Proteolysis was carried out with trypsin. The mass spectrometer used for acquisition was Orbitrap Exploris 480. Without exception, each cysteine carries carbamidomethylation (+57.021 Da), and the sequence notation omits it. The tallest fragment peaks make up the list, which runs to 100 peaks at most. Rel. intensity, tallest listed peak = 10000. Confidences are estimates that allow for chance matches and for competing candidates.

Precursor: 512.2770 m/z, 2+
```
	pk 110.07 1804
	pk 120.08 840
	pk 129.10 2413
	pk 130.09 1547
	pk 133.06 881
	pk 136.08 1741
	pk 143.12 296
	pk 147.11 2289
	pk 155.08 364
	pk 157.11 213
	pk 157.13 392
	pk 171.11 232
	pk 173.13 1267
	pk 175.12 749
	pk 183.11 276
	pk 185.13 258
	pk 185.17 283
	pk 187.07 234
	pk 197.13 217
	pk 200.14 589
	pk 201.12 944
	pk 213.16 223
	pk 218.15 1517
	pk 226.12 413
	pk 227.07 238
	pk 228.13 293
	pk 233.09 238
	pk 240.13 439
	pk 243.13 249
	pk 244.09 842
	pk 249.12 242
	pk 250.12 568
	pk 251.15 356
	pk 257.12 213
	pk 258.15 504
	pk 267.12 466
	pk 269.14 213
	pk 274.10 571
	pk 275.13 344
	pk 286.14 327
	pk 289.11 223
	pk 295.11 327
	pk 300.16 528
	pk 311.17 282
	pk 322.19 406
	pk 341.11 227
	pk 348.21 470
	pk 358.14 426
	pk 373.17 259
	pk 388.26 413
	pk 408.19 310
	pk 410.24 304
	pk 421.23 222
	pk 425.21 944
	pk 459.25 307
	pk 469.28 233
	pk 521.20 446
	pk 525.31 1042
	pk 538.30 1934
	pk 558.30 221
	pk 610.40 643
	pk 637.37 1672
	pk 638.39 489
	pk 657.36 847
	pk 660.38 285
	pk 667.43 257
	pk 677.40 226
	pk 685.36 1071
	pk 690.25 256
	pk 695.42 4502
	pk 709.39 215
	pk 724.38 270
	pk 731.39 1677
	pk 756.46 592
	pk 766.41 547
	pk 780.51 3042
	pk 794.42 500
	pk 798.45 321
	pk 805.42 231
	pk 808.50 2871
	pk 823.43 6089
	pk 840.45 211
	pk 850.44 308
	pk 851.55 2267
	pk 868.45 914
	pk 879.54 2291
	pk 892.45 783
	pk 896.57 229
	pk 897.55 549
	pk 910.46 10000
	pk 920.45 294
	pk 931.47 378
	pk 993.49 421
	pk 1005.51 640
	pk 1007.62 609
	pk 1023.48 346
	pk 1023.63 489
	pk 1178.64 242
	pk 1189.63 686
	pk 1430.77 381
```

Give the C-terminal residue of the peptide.
Arginine, R.

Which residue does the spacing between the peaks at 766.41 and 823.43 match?
The gap comes to 57.02. The residue that fits is glycine (G), residue mass 57.02.

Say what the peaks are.
- 175.12: y1 +R
- 425.21: y3 +YS
- 538.30: y4 +L
- 637.37: y5 +V
- 766.41: y6 +E
- 823.43: y7 +G
- 910.46: y8 +S
- 201.12: b2 +IS
- 258.15: b3 +G
- 157.11: y1-H2O
- 408.19: y3-NH3
- 805.42: y7-H2O
- 892.45: y8-H2O
- 183.11: b2-H2O
- 240.13: b3-H2O
- 173.13: a2
- 274.10: int. SGE
- 286.14: int. GEV
- 373.17: int. SGEV
- 136.08: imm. Y

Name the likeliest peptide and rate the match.
ISGEVLYSR, confident

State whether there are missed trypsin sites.
It has none.

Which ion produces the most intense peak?
The ion y8 accounts for m/z 910.46: the last 8 residues (SGEVLYSR), charge 1+.